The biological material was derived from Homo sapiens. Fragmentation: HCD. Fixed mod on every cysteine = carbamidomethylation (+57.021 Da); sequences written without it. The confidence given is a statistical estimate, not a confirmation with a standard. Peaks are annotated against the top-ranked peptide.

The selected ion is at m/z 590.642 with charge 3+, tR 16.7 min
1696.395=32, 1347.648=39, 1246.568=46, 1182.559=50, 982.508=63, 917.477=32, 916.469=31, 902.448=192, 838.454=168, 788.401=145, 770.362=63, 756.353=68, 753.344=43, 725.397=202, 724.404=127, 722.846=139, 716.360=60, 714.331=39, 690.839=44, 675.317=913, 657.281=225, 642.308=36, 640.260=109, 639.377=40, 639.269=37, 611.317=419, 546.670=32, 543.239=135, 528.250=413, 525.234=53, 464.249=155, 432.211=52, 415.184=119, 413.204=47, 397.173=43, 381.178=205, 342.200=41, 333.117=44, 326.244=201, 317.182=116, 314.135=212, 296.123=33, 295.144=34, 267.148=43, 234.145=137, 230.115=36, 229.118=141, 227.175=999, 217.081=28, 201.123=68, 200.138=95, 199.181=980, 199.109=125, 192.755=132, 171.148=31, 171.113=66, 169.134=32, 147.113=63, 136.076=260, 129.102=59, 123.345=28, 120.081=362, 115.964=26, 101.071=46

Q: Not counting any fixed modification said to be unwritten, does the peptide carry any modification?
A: Modified: yes (oxidation on M13).

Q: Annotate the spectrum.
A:
Imm-Q	101.071
Imm-F	120.081
y1-H2O	129.102
y1	147.113
internal PT-CO	171.113
internal PT	199.109
a2	199.181
internal TD	217.081
b2	227.175
internal TQ	230.115
y2	234.145
internal FF-CO	267.148
internal FF	295.144
internal PTD-H2O	296.123
internal PTD	314.135
y3-CH4SO	317.182
b3	326.244
y3	381.178
internal VPTD	413.204
internal PTDT	415.184
y4-CH4SO	464.249
y4	528.250
internal PTDTQ	543.239
y5-CH4SO	611.317
b6	639.377
internal PTDTQN	657.281
y5	675.317
y12-CH4SO^2	690.839
y12-NH3^2	714.331
y12^2	722.846
y6-CH4SO	724.404
y6	788.401
y7	902.448
b9	982.508
y10	1246.568
y11	1347.648

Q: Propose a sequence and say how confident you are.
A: IIVPTDTQNIFFM[Oxidation]SK
Certainty: 0.99

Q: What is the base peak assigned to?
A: m/z 227.175 is identified as b2, representing the first 2 residues (II), charge 1+.

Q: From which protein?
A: Alpha-1-antichymotrypsin (SERPINA3, P01011), residues 402 to 416.

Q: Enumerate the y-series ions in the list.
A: y1, y2, y3, y4, y5, y6, y7, y10, y11 and y12.